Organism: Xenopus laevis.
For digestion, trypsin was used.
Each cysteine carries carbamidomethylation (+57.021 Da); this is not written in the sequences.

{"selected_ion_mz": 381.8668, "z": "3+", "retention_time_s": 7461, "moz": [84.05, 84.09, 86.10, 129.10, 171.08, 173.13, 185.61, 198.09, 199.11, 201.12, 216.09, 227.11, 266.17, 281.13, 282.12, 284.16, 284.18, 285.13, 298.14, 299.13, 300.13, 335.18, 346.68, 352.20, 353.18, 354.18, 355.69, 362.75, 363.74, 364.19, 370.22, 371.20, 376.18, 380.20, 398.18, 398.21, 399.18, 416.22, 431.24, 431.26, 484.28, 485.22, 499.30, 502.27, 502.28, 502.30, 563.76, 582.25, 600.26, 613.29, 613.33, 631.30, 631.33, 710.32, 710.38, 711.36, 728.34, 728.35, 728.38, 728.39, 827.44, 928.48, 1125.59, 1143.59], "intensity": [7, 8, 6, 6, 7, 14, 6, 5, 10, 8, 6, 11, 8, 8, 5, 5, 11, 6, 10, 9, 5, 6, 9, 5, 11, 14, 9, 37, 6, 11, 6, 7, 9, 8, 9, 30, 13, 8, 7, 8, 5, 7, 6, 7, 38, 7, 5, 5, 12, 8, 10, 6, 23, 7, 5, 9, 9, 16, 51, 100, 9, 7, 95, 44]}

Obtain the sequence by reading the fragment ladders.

Converting the precursor at m/z 381.8668 (3+) to neutral mass gives 1142.579 Da.

Series: y; read from: C-terminus; start: water plus a proton (19.018):
y2 284.18: +265.16 = a gap that could be H + K
y3 431.24: +147.06 = F
y4 502.28: +71.04 = A
y5 631.33: +129.05 = E
y6 728.38: +97.05 = P
y7 827.44: +99.06 = V
y8 928.48: +101.04 = T
What is left from the last y ion to MH+: 215.11 = a gap that could be N + T, or Q + S

Here is the b series, read from the N-terminus and starting from a proton (1.007):
b2 216.09: +215.08 = a gap that could be N + T, or Q + S
b4 416.22: +200.13 = a gap that could be L/I + S, or T + V

These steps get as far as <215.08>TVPEAF<265.16>, leaving the gaps open.

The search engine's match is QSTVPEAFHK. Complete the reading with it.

215.08 = QS (calculated 215.091)
265.16 = HK (calculated 265.154)
The whole peptide comes to 1142.572 Da, against 1142.579 measured.

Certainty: near certain, 99%
Assignments:
ion	m/z
y6	728.38
parent	1143.59
y4	502.28
b4-H2O	398.21
y5	631.33
b4-NH3	399.18
y2	284.18
internal PEA	298.14
parent-NH3+++	376.18
b3-H2O	299.13
y7	827.44
y6-H2O++	355.69
y6-NH3	711.36
b4	416.22
y2-H2O	266.17
y5-H2O	613.29
y8	928.48
y3	431.24
internal EAFH	485.22
y1-H2O	129.10
b2	216.09
b3-NH3	300.13
y6-H2O	710.38
b2-H2O	198.09